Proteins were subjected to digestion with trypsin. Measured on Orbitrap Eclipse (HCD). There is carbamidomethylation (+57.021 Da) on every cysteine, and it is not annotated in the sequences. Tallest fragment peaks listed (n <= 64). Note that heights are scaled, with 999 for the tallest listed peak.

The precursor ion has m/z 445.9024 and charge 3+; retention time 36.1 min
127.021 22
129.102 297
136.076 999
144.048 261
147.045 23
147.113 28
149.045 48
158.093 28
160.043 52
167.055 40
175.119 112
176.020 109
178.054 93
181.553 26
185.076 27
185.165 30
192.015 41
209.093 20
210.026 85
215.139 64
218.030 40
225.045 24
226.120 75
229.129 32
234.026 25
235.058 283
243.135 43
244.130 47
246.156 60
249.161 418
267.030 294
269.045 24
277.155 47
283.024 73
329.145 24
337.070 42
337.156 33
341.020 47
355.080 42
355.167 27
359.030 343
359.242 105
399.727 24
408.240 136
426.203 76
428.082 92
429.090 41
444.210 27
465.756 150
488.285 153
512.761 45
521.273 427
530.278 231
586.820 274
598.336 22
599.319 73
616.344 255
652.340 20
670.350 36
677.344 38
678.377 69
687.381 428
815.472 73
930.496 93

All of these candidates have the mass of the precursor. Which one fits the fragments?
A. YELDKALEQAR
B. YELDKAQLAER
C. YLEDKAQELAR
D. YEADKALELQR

Option C.

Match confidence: firm, 99%
Assignments: 136.076 [imm(Y)] | 158.093 [y_1-17] | 175.119 [y_1] | 215.139 [LE-28 internal] | 229.129 [y_2-17] | 243.135 [LE internal] | 244.130 [DK internal] | 246.156 [y_2] | 249.161 [a_2] | 277.155 [b_2] | 329.145 [AQE internal] | 359.242 [y_3] | 399.727 [y_7-17^2] | 408.240 [y_7^2] | 444.210 [EDKA internal] | 465.756 [y_8^2] | 488.285 [y_4] | 521.273 [y_9-18^2] | 530.278 [y_9^2] | 586.820 [y_10^2] | 598.336 [y_5-18] | 599.319 [y_5-17] | 616.344 [y_5] | 670.350 [y_6-17] | 687.381 [y_6] | 815.472 [y_7] | 930.496 [y_8]